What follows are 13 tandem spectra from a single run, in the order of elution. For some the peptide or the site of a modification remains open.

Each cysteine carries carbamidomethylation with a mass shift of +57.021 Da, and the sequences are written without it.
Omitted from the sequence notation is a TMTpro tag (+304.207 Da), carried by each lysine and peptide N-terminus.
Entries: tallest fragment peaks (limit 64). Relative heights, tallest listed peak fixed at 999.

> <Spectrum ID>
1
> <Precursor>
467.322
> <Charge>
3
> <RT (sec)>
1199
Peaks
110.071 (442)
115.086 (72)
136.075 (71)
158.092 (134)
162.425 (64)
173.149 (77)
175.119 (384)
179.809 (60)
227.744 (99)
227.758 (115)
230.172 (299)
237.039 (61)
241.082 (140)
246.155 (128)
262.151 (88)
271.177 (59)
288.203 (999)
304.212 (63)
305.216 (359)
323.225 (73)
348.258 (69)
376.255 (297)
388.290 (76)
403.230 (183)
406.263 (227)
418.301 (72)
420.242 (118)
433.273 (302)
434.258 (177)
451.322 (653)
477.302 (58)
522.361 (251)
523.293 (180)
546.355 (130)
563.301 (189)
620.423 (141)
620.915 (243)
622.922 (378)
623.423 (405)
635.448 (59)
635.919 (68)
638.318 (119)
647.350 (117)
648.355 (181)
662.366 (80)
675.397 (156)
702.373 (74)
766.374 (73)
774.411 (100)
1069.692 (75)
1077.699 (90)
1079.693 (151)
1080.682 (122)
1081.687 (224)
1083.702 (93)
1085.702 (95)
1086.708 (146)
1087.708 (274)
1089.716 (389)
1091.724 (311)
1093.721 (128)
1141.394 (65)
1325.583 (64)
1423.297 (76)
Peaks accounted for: none made
Sequences that fit: unidentified

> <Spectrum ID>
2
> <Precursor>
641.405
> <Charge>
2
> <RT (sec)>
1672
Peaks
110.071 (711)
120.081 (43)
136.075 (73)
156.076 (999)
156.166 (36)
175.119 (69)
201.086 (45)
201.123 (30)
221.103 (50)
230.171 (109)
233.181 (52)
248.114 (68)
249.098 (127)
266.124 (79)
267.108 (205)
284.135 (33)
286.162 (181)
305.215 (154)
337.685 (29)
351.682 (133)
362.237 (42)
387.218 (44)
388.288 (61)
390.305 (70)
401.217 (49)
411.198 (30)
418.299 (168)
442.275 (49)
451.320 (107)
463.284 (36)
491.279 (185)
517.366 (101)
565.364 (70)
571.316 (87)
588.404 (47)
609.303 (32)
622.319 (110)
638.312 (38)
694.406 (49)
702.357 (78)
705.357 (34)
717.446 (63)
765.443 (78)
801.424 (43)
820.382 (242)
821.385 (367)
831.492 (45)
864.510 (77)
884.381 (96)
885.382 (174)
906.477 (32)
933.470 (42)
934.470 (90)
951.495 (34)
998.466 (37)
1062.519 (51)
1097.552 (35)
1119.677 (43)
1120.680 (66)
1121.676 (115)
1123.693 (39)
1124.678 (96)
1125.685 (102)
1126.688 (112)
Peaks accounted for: none made
Sequences that fit: unknown

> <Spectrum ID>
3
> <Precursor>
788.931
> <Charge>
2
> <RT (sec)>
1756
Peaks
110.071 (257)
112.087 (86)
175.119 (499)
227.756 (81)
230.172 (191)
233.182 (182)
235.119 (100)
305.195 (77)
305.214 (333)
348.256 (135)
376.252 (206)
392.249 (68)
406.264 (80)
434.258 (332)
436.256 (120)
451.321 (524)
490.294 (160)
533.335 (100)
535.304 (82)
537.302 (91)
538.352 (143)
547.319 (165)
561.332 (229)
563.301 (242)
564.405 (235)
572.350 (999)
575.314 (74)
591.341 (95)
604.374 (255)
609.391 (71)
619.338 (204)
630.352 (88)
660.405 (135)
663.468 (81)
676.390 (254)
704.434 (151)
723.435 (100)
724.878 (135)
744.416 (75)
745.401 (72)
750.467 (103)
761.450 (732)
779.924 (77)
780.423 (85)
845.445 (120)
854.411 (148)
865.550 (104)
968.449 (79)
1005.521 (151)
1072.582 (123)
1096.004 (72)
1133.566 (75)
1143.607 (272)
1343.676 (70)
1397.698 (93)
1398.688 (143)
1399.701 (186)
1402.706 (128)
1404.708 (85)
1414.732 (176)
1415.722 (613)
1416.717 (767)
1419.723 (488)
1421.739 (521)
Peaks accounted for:
immonium R-NH3	112.087
y1	175.119
cleaved tag	305.214
a1	406.264
b1	434.258
y12-H2O 2+	563.301
y6	572.350
a3	591.341
b3	619.338
precursor-H2O 2+	779.924
precursor-NH3 2+	780.423
y9	845.445
b7	1005.521
y11	1072.582
b9	1133.566
y12	1143.607
Sequences that fit:
1. EANLGTDAGVAVR	0.70
Another precursor seems to contribute: MTAMDNASK, charge 2, m/z 788.92; its peaks: y1 451.321, b2 537.302, y2 538.352, y3 609.391, y4 723.435, b5 854.411, b6 968.449

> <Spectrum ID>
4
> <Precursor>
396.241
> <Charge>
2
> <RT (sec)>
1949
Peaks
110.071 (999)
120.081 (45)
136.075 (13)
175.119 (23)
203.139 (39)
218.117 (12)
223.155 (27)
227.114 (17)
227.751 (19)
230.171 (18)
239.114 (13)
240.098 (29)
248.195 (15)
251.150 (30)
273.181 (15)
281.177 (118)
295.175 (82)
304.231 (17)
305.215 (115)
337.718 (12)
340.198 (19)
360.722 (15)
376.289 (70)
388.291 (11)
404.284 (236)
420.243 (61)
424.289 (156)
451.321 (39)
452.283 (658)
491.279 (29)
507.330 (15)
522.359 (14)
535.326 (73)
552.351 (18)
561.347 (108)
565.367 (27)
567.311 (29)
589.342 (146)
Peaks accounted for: none made
Sequences that fit: no reliable match

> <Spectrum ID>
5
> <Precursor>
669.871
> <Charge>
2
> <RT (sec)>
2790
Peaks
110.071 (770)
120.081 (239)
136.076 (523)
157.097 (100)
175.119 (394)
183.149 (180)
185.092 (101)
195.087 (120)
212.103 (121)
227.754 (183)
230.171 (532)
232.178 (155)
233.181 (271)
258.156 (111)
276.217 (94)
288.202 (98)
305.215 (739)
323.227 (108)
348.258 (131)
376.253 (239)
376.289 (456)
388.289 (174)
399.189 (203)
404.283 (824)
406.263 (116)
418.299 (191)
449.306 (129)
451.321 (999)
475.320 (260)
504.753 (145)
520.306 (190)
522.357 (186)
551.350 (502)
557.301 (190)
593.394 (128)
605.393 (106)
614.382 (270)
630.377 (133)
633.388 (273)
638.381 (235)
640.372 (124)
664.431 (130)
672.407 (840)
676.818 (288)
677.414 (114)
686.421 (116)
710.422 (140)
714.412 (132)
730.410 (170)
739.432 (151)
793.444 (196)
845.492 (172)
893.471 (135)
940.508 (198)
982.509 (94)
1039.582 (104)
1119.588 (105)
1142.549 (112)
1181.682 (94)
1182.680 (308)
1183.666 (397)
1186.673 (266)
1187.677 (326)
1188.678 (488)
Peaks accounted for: none made
Sequences that fit: no confident match

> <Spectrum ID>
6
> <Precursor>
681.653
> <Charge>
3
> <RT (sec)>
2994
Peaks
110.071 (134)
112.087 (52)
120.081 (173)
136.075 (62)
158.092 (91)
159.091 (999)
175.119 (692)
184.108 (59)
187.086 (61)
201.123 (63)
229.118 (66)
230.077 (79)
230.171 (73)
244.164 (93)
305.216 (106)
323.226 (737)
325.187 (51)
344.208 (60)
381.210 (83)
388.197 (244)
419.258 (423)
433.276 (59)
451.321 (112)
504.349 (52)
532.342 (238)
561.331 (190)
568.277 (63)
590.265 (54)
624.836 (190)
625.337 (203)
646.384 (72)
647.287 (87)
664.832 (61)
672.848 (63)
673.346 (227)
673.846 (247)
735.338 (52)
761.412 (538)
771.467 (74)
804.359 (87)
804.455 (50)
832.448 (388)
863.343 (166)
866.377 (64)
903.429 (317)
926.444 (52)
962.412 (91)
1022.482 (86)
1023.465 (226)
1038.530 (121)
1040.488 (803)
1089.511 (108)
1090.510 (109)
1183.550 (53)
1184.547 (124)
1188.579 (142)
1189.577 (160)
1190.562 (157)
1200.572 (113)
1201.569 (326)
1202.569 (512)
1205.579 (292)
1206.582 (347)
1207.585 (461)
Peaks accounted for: none made
Sequences that fit: no peptide assigned

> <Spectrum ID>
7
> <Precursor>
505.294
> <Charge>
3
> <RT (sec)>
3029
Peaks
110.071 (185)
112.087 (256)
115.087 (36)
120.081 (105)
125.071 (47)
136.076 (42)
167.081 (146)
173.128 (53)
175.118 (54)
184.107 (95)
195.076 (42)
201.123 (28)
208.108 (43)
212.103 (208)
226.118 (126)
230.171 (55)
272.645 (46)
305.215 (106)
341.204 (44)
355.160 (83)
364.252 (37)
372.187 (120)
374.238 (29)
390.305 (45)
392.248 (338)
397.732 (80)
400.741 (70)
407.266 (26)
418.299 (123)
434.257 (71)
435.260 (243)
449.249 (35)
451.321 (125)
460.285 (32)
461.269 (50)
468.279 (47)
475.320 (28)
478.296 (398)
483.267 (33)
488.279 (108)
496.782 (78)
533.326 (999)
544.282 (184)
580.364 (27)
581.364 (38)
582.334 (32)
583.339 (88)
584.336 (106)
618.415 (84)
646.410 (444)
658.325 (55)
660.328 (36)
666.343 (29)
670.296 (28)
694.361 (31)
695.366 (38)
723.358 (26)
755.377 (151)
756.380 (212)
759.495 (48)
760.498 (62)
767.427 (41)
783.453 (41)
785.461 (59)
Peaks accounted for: none made
Sequences that fit: no peptide assigned

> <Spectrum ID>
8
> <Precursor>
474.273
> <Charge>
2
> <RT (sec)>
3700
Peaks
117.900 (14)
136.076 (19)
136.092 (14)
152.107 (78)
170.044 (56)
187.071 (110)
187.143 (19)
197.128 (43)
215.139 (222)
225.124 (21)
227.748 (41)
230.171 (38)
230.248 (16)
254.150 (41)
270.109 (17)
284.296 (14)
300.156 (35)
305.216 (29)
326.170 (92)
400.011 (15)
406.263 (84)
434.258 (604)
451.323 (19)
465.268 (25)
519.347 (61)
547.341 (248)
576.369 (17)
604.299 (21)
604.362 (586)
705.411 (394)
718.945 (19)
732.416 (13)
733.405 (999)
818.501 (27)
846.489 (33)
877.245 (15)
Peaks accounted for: none made
Sequences that fit: not identified

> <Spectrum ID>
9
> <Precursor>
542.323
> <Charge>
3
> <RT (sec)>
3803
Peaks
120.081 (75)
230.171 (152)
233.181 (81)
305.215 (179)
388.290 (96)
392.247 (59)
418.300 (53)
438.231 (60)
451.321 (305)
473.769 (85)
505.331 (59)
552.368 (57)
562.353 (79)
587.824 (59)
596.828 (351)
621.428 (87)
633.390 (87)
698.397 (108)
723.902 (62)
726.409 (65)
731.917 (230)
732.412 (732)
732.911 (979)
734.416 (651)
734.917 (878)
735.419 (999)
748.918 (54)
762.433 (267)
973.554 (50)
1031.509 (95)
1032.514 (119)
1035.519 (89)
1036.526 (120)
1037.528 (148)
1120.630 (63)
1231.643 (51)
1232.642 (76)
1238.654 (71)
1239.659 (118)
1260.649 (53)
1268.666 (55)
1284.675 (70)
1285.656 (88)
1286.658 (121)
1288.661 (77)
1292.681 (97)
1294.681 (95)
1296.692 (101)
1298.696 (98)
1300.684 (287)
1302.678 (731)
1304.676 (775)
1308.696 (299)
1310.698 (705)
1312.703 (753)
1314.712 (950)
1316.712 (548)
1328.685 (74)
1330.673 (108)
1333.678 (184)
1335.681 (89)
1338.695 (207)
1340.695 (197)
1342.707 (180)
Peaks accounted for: none made
Sequences that fit: no confident match

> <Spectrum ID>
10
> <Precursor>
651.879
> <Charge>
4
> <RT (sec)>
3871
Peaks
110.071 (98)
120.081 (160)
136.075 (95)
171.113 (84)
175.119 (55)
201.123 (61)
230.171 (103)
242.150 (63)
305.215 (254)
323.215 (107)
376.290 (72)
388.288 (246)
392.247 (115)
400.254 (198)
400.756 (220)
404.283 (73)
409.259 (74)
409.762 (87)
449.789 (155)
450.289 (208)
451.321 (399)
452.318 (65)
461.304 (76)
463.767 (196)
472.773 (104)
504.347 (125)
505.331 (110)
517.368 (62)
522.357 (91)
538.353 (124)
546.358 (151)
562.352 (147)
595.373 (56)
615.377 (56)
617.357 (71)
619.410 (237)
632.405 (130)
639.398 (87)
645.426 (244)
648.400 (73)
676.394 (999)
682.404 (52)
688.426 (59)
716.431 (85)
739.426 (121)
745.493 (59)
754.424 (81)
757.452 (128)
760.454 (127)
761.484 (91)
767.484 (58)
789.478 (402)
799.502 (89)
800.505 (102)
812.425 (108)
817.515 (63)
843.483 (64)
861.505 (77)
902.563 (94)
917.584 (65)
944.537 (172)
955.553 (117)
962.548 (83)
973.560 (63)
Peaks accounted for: none made
Sequences that fit: not identified

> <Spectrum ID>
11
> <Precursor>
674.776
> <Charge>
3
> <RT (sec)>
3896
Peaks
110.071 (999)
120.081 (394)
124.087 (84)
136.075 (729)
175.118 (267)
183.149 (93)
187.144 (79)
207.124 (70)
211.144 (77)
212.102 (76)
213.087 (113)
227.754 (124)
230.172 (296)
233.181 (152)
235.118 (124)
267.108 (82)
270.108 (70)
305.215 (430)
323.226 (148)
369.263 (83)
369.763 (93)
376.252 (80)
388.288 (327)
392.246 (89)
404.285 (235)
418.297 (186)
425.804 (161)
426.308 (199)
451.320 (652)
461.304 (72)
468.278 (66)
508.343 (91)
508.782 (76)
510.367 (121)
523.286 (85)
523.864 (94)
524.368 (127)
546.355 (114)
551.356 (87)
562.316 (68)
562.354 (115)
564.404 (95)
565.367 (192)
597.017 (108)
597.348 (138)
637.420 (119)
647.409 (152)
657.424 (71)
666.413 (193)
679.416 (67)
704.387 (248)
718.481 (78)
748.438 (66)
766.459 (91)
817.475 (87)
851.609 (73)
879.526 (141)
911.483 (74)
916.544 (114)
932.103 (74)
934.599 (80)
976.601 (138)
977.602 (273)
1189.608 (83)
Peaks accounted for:
cleaved tag	305.215
b1 2+	369.263
b2 2+	425.804
y1	451.320
b4 2+	523.864
y3	637.420
y4	766.459
y6	976.601
Sequences that fit:
1. KLPVPLESVK	0.80

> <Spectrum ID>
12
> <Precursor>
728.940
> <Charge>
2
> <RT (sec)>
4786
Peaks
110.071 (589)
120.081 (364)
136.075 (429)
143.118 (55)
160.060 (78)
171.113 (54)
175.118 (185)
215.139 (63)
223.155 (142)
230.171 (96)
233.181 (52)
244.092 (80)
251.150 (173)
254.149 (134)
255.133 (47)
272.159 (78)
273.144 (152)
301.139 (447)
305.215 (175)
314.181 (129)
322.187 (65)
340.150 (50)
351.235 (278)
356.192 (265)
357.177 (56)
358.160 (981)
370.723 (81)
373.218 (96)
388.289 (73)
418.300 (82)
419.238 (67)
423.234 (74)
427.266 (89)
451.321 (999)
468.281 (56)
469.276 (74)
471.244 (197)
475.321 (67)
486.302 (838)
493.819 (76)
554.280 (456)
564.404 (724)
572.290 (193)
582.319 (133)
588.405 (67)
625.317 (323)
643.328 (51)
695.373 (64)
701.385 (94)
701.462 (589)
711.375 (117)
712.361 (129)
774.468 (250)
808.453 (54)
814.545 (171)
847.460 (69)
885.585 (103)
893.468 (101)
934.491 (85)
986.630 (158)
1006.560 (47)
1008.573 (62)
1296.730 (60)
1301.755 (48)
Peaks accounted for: none made
Sequences that fit: unidentified

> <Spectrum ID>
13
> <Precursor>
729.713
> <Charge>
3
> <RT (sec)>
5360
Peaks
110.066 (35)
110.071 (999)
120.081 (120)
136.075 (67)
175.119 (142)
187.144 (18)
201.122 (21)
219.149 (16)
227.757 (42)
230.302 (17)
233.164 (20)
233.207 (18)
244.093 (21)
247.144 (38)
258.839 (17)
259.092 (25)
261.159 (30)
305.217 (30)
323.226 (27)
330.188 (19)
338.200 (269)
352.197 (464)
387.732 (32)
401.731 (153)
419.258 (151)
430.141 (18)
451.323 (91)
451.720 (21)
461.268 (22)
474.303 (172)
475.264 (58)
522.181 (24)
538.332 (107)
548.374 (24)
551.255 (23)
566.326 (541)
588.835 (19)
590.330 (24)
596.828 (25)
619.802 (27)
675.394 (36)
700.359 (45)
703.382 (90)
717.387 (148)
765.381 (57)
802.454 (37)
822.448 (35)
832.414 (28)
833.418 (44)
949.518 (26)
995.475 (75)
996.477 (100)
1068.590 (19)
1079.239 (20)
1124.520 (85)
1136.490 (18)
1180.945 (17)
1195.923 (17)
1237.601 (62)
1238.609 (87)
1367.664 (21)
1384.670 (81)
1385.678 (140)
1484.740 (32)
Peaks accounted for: none made
Sequences that fit: no confident match

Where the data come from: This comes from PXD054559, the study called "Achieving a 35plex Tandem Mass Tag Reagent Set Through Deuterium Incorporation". organism=Homo sapiens. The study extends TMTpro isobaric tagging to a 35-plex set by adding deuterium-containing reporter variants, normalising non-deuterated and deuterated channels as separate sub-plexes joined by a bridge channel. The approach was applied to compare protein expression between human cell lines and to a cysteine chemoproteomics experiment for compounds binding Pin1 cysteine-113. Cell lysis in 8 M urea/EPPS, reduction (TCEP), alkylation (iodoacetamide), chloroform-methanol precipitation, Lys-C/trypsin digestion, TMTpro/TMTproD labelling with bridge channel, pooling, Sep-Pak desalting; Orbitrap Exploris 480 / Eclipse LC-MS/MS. Sample details: material: cells. Digestion protease: trypsin. Fragmentation used: HCD.